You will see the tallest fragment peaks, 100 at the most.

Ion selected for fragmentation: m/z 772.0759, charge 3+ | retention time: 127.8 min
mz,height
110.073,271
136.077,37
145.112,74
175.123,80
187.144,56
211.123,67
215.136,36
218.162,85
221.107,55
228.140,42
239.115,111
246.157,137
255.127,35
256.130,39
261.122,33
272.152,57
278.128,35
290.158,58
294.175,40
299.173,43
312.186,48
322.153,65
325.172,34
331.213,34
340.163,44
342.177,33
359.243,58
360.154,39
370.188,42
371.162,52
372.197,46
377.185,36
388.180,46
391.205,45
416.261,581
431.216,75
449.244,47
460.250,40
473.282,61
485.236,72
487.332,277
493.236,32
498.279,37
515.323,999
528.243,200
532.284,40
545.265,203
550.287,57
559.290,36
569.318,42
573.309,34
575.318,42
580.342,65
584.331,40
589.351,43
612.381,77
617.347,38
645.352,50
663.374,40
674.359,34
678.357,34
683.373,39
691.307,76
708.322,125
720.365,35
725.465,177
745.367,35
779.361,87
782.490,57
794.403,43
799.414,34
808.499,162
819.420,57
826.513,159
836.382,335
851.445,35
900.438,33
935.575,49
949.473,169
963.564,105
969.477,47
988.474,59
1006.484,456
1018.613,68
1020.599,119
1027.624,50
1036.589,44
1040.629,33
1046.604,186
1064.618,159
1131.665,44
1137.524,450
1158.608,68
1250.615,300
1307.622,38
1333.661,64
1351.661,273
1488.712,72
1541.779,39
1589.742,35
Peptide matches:
1. (+144.10)-TLGVPITHTLMGLGAYPASDR (secure, 99%)
Chemical formula: C100[13C]3H168N27[15N]O30S | Explained intensity: 71% | Backbone bonds with an ion: 17 of 20 | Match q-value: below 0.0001 | Protein: Acetolactate synthase (ilvB, B7J641)
Matched peaks: 110.07: imm H | 136.08: imm Y | 187.14: internal IT-CO | 215.14: internal IT | 218.16: a1 | 239.12: internal TH | 246.16: b1 | 256.13: internal PAS | 261.12: internal YP | 359.24: b2 | 360.15: y3-NH3 | 377.19: y3 | 416.26: b3 | 473.28: b8-H2O²⁺ | 487.33: a4 | 515.32: b4 | 528.24: y5-NH3 | 545.27: y5 | 580.34: b10-H2O²⁺ | 589.35: b10²⁺ | 612.38: b5 | 691.31: y6-NH3 | 708.32: y6 | 725.47: b6 | 779.36: y7 | 808.50: b7-H2O | 826.51: b7 | 836.38: y8 | 935.58: a8 | 949.47: y9 | 963.56: b8 | 988.47: y10-H2O | 1006.48: y10 | 1046.60: b9-H2O | 1064.62: b9 | 1137.52: y11 | 1250.62: y12 | 1333.66: y13-H2O | 1351.66: y13 | 1488.71: y14

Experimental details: The sample analysed here came from Acidithiobacillus ferrooxidans ATCC 53993. Experimental condition: strain: ATCC 53993; material: cells; itraq mix: control (114), adapted to 100 mM CdSO4 (115), 60 min shock in 75 mM CdSO4 (116). The peptides result from digestion with trypsin. Acquisition was done on TripleTOF 5600.